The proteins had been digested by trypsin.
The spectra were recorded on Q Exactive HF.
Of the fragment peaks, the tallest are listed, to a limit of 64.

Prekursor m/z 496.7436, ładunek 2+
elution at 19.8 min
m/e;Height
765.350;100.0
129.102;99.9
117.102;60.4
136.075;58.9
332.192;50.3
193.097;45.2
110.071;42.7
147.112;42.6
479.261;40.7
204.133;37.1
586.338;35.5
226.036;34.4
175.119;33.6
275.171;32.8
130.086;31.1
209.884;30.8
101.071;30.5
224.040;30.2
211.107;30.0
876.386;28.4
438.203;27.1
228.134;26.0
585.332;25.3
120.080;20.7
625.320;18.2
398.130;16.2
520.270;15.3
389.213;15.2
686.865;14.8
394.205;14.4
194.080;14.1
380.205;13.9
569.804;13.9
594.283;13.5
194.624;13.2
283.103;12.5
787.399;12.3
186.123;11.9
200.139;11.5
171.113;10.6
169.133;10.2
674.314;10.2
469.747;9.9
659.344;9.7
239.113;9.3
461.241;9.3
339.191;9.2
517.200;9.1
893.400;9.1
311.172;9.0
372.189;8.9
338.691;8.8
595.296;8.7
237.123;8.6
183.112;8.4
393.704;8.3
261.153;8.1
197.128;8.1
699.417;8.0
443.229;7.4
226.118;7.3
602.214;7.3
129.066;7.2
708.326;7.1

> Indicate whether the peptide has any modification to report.
No modifications to list.

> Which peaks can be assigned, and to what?
147.112: y1 | 204.133: y2 | 275.171: y3 | 332.192: y4 | 479.261: y5 | 594.283: y6 | 708.326: y7 | 765.350: y8 | 893.400: y9 | 228.134: b2 | 129.102: y1-H2O | 130.086: y1-NH3 | 186.123: y2-H2O | 876.386: y9-NH3 | 438.203: y9-H2O++ | 211.107: b2-NH3 | 200.139: a2 | 101.071: immonium Q | 120.080: immonium F

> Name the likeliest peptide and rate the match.
VQGNDFGAGK
Confidence in the match: 99%
Runners-up: n/a

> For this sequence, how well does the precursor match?
Computed m/z 496.7434, giving +0.3 ppm error.